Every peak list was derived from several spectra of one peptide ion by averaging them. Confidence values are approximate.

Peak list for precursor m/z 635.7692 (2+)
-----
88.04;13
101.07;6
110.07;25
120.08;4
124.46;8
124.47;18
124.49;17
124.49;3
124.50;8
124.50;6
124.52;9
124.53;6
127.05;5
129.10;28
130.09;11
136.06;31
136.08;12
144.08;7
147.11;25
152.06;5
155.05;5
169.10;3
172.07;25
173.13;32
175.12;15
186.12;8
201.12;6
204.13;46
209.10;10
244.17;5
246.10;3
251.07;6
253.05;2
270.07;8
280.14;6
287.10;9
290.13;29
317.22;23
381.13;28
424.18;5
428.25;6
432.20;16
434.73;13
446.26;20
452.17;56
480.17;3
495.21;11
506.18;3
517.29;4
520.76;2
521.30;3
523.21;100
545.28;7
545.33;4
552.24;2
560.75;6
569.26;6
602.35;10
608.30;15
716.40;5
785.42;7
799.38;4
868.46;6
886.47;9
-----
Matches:
  NGDTS[+79.9663]NGVELGK | 80%
  NGDT[+79.9663]SNGVELGK | 20%
The site of the modification is ambiguous.
Ion assignments for the first candidate: 204.13 [y2], 129.10 [y1-H2O], 147.11 [y1], 172.07 [b2], 317.22 [y3], 446.26 [y4], 88.04 [imm(D)], 130.09 [y1-NH3], 602.35 [y6], 287.10 [b3], 886.47 [y9-H3PO4], 186.12 [y2-H2O], 270.07 [b3-NH3], 785.42 [y8-H3PO4], 144.08 [a2], 428.25 [y4-H2O], 155.05 [b2-NH3], 716.40 [y7], 545.33 [y5]

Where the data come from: Sample from Escherichia coli. Fragmentation was carried out by HCD.